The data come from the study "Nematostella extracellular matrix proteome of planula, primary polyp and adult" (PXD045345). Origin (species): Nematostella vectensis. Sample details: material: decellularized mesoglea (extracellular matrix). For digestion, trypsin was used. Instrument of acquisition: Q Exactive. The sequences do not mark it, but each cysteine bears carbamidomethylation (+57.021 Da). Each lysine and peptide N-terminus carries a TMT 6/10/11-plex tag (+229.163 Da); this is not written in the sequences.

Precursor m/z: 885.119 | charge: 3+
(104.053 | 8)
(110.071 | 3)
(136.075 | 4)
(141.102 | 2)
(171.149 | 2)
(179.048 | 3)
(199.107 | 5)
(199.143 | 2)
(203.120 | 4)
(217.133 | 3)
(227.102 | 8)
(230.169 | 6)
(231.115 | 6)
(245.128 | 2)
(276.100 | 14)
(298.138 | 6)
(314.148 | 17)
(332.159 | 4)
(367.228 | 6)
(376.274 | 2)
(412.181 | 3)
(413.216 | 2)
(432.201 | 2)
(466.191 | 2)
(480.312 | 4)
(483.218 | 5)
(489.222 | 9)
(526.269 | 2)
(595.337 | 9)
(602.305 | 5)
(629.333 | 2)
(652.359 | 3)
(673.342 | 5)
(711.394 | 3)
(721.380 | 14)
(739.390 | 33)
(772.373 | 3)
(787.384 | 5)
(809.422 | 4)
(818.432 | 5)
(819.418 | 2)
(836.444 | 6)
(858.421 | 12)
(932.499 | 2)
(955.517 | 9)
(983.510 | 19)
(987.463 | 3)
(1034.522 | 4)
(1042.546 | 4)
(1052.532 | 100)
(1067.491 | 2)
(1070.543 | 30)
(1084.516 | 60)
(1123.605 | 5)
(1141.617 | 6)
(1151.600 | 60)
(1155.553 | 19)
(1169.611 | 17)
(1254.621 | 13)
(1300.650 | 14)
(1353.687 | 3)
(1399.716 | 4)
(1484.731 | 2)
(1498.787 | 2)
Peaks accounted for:
mz,ion
179.048,y1 +C
276.100,y2 +P
432.201,y3 +R
489.222,y4 +G
602.305,y5 +I
673.342,y6 +A
787.384,y7 +N
858.421,y8 +A
987.463,y9 +E
1084.516,y10 +P
1155.553,y11 +A
1254.621,y12 +V
1353.687,y13 +V
1484.731,y14 +M
367.228,b1 +H
480.312,b2 +I
595.337,b3 +D
652.359,b4 +G
739.390,b5 +S
836.444,b6 +P
983.510,b7 +F
1070.543,b8 +S
1169.611,b9 +V
1300.650,b10 +M
1399.716,b11 +V
1498.787,b12 +V
1067.491,y10-NH3
721.380,b5-H2O
818.432,b6-H2O
1052.532,b8-H2O
1151.600,b9-H2O
711.394,a5
955.517,a7
1042.546,a8
1141.617,a9
171.149,internal VV-CO
199.107,internal PE-CO
199.143,internal VV
203.120,internal VM-CO
217.133,internal PF-CO
227.102,internal PE
231.115,internal VM
245.128,internal PF
298.138,internal APE
314.148,internal SPF-H2O
332.159,internal SPF
412.181,internal PEAN
483.218,internal PEANA
104.053,imm(M)
110.071,imm(H)
230.169,whole tag
Match: HIDGSPFSVMVVAPEANAIGRPC (confidence 0.99)
Molecular formula: C113[13C]4H186N31[15N]O34S2
Calculated monoisotopic mass: 2652.3355 Da
Intensity explained: 94%
Cleavages seen: 22 of 22
Organism: Nematostella vectensis
Neutral mass: 2652.335 Da
Termini: one end was not made by the enzyme
Residues the ladder does not order: none